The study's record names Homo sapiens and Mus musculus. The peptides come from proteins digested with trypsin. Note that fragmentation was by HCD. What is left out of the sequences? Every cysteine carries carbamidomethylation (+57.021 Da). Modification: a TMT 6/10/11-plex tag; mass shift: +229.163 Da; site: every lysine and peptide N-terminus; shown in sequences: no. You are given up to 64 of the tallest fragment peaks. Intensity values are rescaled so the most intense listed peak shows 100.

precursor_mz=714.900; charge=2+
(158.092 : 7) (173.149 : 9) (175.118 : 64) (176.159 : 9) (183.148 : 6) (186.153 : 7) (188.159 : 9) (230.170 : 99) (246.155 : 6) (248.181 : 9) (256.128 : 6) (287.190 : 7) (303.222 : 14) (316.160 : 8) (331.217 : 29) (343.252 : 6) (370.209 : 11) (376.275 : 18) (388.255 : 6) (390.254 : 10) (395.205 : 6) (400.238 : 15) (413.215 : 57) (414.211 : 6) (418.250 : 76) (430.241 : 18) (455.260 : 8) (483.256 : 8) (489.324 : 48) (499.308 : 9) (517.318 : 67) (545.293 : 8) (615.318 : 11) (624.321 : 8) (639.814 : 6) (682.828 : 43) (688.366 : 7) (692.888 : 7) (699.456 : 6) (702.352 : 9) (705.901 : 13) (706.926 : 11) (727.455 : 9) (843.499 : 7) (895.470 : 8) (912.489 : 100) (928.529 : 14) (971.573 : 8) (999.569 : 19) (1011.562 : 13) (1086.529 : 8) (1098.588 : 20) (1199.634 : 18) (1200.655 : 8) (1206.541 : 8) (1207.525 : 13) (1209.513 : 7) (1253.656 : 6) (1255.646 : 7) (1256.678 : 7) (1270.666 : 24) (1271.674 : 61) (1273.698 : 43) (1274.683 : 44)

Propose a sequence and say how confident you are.
TSVPLSGGAPGTR - 0.99

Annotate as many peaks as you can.
mz,ion
158.092,y1-NH3+
175.118,y1+
230.170,tag ion
256.128,internal-PGT
303.222,a1+
316.160,y3-NH3+
331.217,b1+
390.254,a2+
400.238,b2-H2O+
413.215,y4-NH3+
418.250,b2+
430.241,y4+
483.256,internal-PLSGGA
489.324,a3+
499.308,b3-H2O+
517.318,b3+
615.318,y7+
699.456,a5+
702.352,y8+
705.901,parent-H2O++
727.455,b5+
895.470,y10-NH3+
912.489,y10+
928.529,b8+
971.573,a9+
999.569,b9+
1011.562,y11+
1098.588,y12+

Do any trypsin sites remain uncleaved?
Count: 0.